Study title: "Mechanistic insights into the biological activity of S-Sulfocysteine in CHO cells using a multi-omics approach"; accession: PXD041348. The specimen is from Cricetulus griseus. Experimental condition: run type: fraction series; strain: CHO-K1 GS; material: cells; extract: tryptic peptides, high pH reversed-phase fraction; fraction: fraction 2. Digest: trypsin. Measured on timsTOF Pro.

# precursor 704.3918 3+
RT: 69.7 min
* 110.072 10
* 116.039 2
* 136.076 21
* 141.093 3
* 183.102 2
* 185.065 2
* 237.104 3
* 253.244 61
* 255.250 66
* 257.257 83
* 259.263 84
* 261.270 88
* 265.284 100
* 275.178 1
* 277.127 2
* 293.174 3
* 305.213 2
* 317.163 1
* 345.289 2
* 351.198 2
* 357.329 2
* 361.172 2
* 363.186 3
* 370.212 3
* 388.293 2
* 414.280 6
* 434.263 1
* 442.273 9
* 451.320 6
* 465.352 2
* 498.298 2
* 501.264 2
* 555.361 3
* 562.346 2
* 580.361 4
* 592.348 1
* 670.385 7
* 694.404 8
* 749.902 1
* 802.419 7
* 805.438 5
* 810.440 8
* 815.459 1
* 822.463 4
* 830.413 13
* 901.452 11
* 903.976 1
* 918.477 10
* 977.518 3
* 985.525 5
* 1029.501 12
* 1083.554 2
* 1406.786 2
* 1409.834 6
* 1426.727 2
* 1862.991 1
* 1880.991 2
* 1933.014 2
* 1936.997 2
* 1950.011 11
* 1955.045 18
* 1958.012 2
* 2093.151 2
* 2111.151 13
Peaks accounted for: y1 +K(tmtpro) at 451.320, y6 at 985.525, b1 +(tmtpro)-E at 434.263, b3^2+ +K(tmtpro)E at 498.298, b7 at 1426.727, p at 2111.151, Imm-Y at 136.076, cleaved tag at 305.213
Possible identities:
* (tmtpro)-EK(tmtpro)EMGNEAYK(tmtpro): 90%
Modifications: a TMTpro tag on the N-terminus, a TMTpro tag on K2 and a TMTpro tag on K10
Formula: C74[13C]21H154N16[15N]6O28S
Monoisotopic mass: 2110.1550 Da
Mass error: -0.7 ppm
Explained intensity: 7%
Measured neutral mass: 2110.154 Da
Stretches of unproven order: K2-E3, G5-E7, A8-Y9
Probable second peptide in the scan: (tmtpro)-HIDC(cam)AQVYQNEK(tmtpro) [z=3] - y2 at 580.361, b3 at 670.385, y3 at 694.404, y4 at 822.463, b4 at 830.413, b5 at 901.452